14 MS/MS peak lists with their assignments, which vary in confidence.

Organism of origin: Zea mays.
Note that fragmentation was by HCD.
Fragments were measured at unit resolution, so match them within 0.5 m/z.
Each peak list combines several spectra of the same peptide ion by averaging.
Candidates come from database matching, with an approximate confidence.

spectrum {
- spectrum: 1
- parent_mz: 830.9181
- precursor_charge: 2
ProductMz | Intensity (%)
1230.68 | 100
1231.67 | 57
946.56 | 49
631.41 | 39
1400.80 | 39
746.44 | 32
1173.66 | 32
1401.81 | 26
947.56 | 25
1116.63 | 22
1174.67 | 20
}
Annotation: 631.41 [y6] | 746.44 [y7] | 946.56 [y9] | 1116.63 [y11] | 1173.66 [y12] | 1230.68 [y13] | 1400.80 [y15] | 947.56 [y9 M+1] | 1174.67 [y12 M+1] | 1231.67 [y13 M+1] | 1401.81 [y15 M+1]
Candidates, best first: {"PYGIGGGLTVDVDANGR": "90%"}
Formula: C71H113N21O25
Cleavages seen: 7 of 16

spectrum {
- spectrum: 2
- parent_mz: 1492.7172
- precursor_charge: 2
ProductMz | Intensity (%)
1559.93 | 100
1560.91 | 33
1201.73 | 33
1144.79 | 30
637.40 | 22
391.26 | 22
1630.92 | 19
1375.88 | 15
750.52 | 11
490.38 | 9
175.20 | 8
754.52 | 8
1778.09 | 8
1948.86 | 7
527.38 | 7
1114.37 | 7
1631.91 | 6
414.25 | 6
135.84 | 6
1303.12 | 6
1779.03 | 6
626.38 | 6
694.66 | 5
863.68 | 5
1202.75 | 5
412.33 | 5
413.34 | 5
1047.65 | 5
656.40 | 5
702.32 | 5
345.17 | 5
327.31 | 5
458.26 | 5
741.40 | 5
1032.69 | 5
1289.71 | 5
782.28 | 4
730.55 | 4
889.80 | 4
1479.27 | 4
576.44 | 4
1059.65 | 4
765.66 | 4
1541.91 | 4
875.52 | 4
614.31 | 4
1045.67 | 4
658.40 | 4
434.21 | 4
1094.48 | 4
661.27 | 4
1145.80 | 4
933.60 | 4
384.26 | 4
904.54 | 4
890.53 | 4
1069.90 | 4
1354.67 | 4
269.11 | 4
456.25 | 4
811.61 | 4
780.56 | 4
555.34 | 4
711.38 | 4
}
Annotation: 175.20 [y1] | 391.26 [y3] | 490.38 [y4] | 637.40 [y5] | 750.52 [y6] | 863.68 [y7] | 1047.65 [y9] | 1144.79 [y10] | 1201.73 [y11] | 1375.88 [y13] | 1559.93 [y15] | 780.56 [y15++] | 1630.92 [y16] | 1778.09 [y17] | 889.80 [y17++] | 1032.69 [y20++] | 1114.37 [y21++] | 458.26 [b5] | 1354.67 [b13] | 933.60 [y8-NH3] | 1541.91 [y15-H2O] | 527.38 [b6-H2O] | 626.38 [b7-H2O] | 741.40 [b8-NH3] | 904.54 [b9-NH3] | 730.55 [a8] | 1145.80 [y10 M+1] | 1202.75 [y11 M+1] | 1560.91 [y15 M+1] | 1631.91 [y16 M+1] | 1779.03 [y17 M+1]
Candidates, best first: {"LTDGASVNYN[Deamidated]GNFAPSSSGPPSLLFVSER": "85%", "LTDGASVN[Deamidated]YNGNFAPSSSGPPSLLFVSER": "5%"}
Formula: C131H198N34O46
Cleavages seen: 16 of 28

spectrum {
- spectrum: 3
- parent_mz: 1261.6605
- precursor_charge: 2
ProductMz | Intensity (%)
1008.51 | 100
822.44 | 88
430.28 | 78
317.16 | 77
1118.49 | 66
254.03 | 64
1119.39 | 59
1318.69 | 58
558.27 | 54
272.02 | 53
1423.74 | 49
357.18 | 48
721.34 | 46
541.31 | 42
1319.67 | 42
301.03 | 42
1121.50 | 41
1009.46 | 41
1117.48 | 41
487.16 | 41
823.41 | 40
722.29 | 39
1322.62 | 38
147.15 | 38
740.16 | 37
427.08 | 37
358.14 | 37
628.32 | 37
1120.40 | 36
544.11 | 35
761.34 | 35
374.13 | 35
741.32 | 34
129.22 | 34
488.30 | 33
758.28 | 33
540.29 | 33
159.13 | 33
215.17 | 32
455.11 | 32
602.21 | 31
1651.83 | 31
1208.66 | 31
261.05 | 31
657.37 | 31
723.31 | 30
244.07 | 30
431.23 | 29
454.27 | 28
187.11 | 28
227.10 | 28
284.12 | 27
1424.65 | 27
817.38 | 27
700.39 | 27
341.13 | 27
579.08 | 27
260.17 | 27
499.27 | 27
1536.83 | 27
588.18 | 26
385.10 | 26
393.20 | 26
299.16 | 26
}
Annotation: 147.15 [y1] | 260.17 [y2] | 317.16 [y3] | 430.28 [y4] | 558.27 [y5] | 721.34 [y6] | 822.44 [y7] | 1008.51 [y8] | 1121.50 [y9] | 1208.66 [y10] | 1322.62 [y11] | 1423.74 [y12] | 1536.83 [y13] | 1651.83 [y14] | 215.17 [b2] | 272.02 [b3] | 385.10 [b4] | 758.28 [b8] | 299.16 [y3-H2O] | 540.29 [y5-H2O] | 817.38 [y14-H2O++] | 254.03 [b3-H2O] | 454.27 [b5-H2O] | 187.11 [a2] | 244.07 [a3] | 357.18 [a4] | 159.13 [Imm-W] | 431.23 [y4 M+1] | 823.41 [y7 M+1] | 1009.46 [y8 M+1] | 1424.65 [y12 M+1]
Candidates, best first: {"LTGLSNGDIDLTNSLWTYQIGLK": "99%"}
Formula: C113H180N28O37
Cleavages seen: 18 of 22

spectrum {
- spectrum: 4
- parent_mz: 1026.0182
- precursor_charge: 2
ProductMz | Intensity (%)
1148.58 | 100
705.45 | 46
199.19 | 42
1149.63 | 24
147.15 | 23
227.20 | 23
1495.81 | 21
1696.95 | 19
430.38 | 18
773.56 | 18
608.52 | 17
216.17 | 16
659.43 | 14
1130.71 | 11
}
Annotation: 147.15 [y1] | 705.45 [y6] | 1148.58 [y10] | 1495.81 [y13] | 1696.95 [y15] | 227.20 [b2] | 1130.71 [y10-H2O] | 773.56 [b7-NH3] | 199.19 [a2] | 1149.63 [y10 M+1]
Candidates, best first: {"LLQSNSFLSNELNDSIEK": "90%"}
Formula: C88H143N23O33
Cleavages seen: 6 of 17

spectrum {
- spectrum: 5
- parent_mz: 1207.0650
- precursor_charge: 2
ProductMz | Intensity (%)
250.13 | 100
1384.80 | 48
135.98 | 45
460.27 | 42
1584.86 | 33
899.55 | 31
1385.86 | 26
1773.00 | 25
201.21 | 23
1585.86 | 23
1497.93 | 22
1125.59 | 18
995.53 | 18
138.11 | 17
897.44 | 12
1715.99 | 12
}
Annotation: 1384.80 [y12] | 1497.93 [y13] | 1584.86 [y14] | 1715.99 [y15] | 1773.00 [y16] | 995.53 [y9-H2O] | 899.55 [b8-NH3] | 250.13 [a2] | 460.27 [b4-H2O or y4] | 1125.59 [y10-NH3 or b10-NH3] | 135.98 [Imm-Y] | 1385.86 [y12 M+1] | 1585.86 [y14 M+1]
Candidates, best first: {"NYISYGMSLLEEN[Deamidated]GHDEISIK": "90%"}
Formula: C105H161N25O38S
Cleavages seen: 5 of 20

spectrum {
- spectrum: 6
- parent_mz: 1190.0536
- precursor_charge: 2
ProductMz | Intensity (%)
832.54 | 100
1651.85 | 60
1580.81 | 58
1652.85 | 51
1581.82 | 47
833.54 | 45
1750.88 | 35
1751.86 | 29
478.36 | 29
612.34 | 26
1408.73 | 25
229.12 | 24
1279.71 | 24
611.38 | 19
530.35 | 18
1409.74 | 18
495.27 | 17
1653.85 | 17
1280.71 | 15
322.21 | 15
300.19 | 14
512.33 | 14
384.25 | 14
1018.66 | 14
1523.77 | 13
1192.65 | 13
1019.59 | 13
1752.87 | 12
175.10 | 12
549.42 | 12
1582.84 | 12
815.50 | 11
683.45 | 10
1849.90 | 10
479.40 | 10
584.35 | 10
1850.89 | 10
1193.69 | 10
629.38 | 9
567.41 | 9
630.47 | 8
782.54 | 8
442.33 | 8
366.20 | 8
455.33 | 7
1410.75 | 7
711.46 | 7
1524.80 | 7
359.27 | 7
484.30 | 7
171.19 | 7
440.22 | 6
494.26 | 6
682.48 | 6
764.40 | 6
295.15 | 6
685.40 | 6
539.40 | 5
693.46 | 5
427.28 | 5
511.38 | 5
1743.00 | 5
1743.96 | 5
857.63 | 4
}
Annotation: 175.10 [y1] | 322.21 [y2] | 478.36 [y4] | 549.42 [y5] | 832.54 [y7] | 1018.66 [y8] | 1192.65 [y10] | 1279.71 [y11] | 1408.73 [y12] | 1523.77 [y13] | 1580.81 [y14] | 1651.85 [y15] | 1750.88 [y16] | 1849.90 [y17] | 229.12 [b3] | 300.19 [b4] | 530.35 [b6] | 629.38 [b7] | 815.50 [y7-NH3] | 384.25 [b5-NH3] | 512.33 [b6-H2O] | 611.38 [b7-H2O] | 612.34 [b7-NH3] | 711.46 [b8-NH3] | 782.54 [b9-NH3] | 479.40 [y4 M+1] | 833.54 [y7 M+1] | 1193.69 [y10 M+1] | 1280.71 [y11 M+1] | 1409.74 [y12 M+1] | 1524.80 [y13 M+1] | 1581.82 [y14 M+1] | 1652.85 [y15 M+1] | 1751.86 [y16 M+1] | 1850.89 [y17 M+1]
Candidates, best first: {"NGGATEVVAGDESSSWPWAGVFR": "99%"}
Formula: C105H151N29O35
Cleavages seen: 16 of 22

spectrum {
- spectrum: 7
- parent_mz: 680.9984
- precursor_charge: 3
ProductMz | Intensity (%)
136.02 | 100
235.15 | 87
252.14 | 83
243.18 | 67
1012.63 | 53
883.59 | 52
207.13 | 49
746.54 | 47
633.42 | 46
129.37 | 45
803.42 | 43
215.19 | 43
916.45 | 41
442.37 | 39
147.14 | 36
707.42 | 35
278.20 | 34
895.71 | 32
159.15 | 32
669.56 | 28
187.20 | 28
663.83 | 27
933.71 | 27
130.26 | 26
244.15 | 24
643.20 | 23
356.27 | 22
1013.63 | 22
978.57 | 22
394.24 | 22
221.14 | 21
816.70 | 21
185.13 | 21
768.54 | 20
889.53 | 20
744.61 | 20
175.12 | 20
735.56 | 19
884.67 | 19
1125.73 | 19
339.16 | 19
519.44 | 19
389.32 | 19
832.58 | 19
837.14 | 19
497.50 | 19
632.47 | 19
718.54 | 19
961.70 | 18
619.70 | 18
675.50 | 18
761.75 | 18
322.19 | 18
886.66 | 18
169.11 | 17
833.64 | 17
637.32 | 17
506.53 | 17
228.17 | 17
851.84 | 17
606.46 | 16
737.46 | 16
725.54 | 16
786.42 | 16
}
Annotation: 147.14 [y1] | 278.20 [y2] | 519.44 [y4] | 633.42 [y5] | 746.54 [y6] | 883.59 [y7] | 442.37 [y7++] | 1012.63 [y8] | 1125.73 [y9] | 816.70 [y13++] | 895.71 [y15++] | 643.20 [y16+++] | 252.14 [b2] | 339.16 [b3] | 803.42 [b7] | 916.45 [b8] | 886.66 [y15-H2O++] | 235.15 [b2-NH3] | 322.19 [b3-NH3] | 136.02 [Imm-Y] | 884.67 [y7 M+1] | 1013.63 [y8 M+1]
Candidates, best first: {"NHSAYDDLIEHINLQMK": "99%"}
Formula: C88H137N25O29S
Cleavages seen: 13 of 16

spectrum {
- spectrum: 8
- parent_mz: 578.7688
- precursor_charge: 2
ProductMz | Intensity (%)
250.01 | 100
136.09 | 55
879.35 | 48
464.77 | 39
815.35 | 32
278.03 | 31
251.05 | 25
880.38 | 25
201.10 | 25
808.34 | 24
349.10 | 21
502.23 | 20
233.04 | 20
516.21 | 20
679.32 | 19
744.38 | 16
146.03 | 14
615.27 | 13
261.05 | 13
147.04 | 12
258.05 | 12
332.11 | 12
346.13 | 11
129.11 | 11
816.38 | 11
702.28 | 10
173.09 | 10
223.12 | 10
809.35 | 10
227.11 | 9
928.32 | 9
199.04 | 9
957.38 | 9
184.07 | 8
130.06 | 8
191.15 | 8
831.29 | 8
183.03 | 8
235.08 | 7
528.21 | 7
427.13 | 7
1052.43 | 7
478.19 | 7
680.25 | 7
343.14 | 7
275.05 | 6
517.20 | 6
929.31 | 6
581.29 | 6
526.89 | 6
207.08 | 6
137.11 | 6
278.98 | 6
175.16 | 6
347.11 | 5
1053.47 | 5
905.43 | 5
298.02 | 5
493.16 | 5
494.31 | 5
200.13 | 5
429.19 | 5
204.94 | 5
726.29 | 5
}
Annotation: 147.04 [y1] | 275.05 [y2] | 346.13 [y3] | 493.16 [y4] | 679.32 [y6] | 808.34 [y7] | 879.35 [y8] | 278.03 [b2] | 349.10 [b3] | 478.19 [b4] | 129.11 [y1-H2O] | 258.05 [y2-NH3] | 261.05 [b2-NH3] | 332.11 [b3-NH3] | 250.01 [a2] | 136.09 [Imm-Y] | 680.25 [y6 M+1] | 809.35 [y7 M+1] | 880.38 [y8 M+1]
Candidates, best first: {"NYAEVSM[Oxidation]AQK": "99%"}
Formula: C48H77N13O18S
Cleavages seen: 7 of 9

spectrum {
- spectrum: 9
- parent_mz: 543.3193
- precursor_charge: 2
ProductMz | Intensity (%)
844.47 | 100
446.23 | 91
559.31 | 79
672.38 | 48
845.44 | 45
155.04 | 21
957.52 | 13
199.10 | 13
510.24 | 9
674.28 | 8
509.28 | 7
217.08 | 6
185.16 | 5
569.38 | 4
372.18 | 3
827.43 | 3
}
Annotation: 446.23 [y4] | 559.31 [y5] | 672.38 [y6] | 844.47 [y8] | 957.52 [y9] | 372.18 [y3-NH3] | 827.43 [y8-NH3] | 509.28 [b5-H2O] | 510.24 [b5-NH3] | 845.44 [y8 M+1]
Candidates, best first: {"QLGDILGLTR": "99%"}
Formula: C47H84N14O15
Cleavages seen: 5 of 9

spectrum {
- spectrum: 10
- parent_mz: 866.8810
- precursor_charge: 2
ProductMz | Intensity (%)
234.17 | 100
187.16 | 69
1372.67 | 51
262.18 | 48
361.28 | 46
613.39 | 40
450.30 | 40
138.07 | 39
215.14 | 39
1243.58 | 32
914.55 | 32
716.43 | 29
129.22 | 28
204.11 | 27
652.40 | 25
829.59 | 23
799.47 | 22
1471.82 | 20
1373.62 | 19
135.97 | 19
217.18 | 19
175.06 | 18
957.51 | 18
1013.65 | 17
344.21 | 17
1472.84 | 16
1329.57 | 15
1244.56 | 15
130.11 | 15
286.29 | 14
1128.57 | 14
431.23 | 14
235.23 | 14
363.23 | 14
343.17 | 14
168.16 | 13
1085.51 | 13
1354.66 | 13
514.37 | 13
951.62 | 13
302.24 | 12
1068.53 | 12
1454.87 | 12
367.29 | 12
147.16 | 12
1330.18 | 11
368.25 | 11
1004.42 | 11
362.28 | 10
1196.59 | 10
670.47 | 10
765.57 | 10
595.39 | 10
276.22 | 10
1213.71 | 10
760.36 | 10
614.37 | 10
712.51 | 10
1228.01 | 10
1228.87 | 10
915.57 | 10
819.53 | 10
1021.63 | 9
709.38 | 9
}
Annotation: 147.16 [y1] | 276.22 [y2] | 363.23 [y3] | 450.30 [y4] | 613.39 [y5] | 712.51 [y6] | 799.47 [y7] | 914.55 [y8] | 1013.65 [y9] | 1128.57 [y10] | 1243.58 [y11] | 1372.67 [y12] | 1471.82 [y13] | 262.18 [b2] | 361.28 [b3] | 819.53 [b7] | 1021.63 [b9] | 129.22 [y1-H2O] | 595.39 [y5-H2O] | 1354.66 [y12-H2O] | 343.17 [b3-H2O] | 344.21 [b3-NH3] | 1004.42 [b9-NH3] | 234.17 [a2] | 362.28 [b3 M+1] | 614.37 [y5 M+1] | 915.57 [y8 M+1] | 1244.56 [y11 M+1] | 1373.62 [y12 M+1] | 1472.84 [y13 M+1]
Candidates, best first: {"NFVEDDVN[Deamidated]SVYSSEK": "99%"}
Formula: C74H109N17O31
Cleavages seen: 13 of 14

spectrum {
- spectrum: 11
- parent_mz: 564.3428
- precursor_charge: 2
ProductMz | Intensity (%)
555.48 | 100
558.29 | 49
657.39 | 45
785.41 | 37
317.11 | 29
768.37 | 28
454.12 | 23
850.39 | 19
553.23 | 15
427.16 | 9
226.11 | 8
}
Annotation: 317.11 [y3] | 558.29 [y5] | 657.39 [y6] | 785.41 [y7] | 427.16 [y4-H2O] | 768.37 [y7-NH3] | 454.12 [b4-NH3] | 553.23 [b5-NH3] | 850.39 [b8-H2O] | 555.48 [parent-H2O++]
Candidates, best first: {"QTLQVLQGLK": "90%"}
Formula: C50H90N14O15
Cleavages seen: 4 of 9
Taxon: Zea mays

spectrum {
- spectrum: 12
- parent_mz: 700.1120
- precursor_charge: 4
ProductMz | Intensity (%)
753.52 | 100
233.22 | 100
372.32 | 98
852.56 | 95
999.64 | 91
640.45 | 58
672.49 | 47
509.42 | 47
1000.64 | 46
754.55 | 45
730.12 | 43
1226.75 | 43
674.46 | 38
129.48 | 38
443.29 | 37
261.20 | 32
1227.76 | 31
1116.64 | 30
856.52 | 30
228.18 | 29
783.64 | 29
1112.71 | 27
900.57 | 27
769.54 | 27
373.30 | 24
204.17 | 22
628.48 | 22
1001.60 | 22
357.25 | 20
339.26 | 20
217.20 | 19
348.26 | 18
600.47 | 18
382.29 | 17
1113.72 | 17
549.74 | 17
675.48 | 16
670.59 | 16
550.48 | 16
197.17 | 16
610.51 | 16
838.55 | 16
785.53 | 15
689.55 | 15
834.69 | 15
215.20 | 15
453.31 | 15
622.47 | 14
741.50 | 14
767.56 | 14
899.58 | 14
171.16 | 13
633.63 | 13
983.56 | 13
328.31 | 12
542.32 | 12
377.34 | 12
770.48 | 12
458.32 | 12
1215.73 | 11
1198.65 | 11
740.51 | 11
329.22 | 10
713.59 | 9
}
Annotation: 204.17 [y2] | 372.32 [y4] | 509.42 [y5] | 640.45 [y6] | 753.52 [y7] | 852.56 [y8] | 999.64 [y9] | 1112.71 [y10] | 1226.75 [y11] | 670.59 [y12++] | 633.63 [y17+++] | 261.20 [b2] | 348.26 [b3] | 674.46 [b6] | 900.57 [b8] | 1116.64 [b10] | 1215.73 [b11] | 730.12 [b13++] | 622.47 [y6-H2O] | 458.32 [b4-H2O] | 983.56 [b9-H2O] | 1198.65 [b11-NH3] | 233.22 [a2] | 377.34 [y7++ or b7-H2O++] | 373.30 [y4 M+1] | 675.48 [b6 M+1] | 754.55 [y7 M+1] | 1000.64 [y9 M+1] | 1113.72 [y10 M+1] | 1227.76 [y11 M+1]
Candidates, best first: {"M[Oxidation]ISKPTPETDVNEINLFVLMHPAGK": "99%"}
Formula: C124H201N31O38S2
Cleavages seen: 16 of 24

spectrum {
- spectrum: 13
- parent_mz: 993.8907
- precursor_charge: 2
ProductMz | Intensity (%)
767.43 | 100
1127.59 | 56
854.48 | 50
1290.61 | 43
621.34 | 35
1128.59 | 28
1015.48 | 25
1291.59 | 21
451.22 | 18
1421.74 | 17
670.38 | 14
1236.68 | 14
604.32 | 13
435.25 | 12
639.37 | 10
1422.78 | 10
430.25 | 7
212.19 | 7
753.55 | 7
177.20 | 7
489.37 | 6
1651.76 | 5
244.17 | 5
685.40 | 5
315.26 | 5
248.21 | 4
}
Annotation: 670.38 [y6] | 767.43 [y7] | 854.48 [y8] | 1127.59 [y10] | 1290.61 [y11] | 1421.74 [y12] | 1651.76 [y14] | 451.22 [b4] | 244.17 [y2-H2O] | 1128.59 [y10 M+1] | 1291.59 [y11 M+1] | 1422.78 [y12 M+1]
Candidates, best first: {"MGFDDMYLC[Carbamidomethyl]SPGGMYDK": "99%"}
Formula: C85H123N19O28S4
Cleavages seen: 8 of 16

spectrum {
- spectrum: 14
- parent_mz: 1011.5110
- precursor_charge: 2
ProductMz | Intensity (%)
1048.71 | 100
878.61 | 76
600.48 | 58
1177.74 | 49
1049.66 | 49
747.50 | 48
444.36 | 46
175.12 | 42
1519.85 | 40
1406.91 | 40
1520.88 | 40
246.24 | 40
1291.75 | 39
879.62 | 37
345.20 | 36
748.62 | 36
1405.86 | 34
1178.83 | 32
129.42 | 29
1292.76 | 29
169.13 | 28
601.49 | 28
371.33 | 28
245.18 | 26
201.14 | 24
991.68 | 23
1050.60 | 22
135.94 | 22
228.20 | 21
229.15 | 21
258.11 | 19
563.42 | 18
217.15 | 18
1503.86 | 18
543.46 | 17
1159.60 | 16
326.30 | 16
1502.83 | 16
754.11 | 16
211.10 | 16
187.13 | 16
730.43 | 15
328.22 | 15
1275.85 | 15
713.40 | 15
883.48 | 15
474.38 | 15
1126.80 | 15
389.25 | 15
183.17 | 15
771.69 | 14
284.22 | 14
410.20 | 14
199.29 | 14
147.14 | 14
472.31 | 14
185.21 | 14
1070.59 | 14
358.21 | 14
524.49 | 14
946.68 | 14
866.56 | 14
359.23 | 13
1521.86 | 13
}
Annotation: 175.12 [y1] | 246.24 [y2] | 345.20 [y3] | 444.36 [y4] | 543.46 [y5] | 600.48 [y6] | 747.50 [y7] | 878.61 [y8] | 991.68 [y9] | 1048.71 [y10] | 1177.74 [y11] | 1291.75 [y12] | 1406.91 [y13] | 245.18 [b2] | 389.25 [b4] | 228.20 [y2-H2O] | 328.22 [y3-NH3] | 730.43 [y7-NH3] | 1502.83 [y14-H2O] | 1503.86 [y14-NH3] | 284.22 [b3-H2O] | 371.33 [b4-H2O] | 713.40 [b7-H2O] | 217.15 [a2] | 474.38 [a5] | 601.49 [y6 M+1] | 879.62 [y8 M+1] | 1049.66 [y10 M+1] | 1178.83 [y11 M+1] | 1292.76 [y12 M+1]
Candidates, best first: {"LMGSLNN[Deamidated]NEGLMFGVVVAR": "35%", "LMGSLNNN[Deamidated]EGLMFGVVVAR": "35%", "LMGSLN[Deamidated]NNEGLMFGVVVAR": "25%"}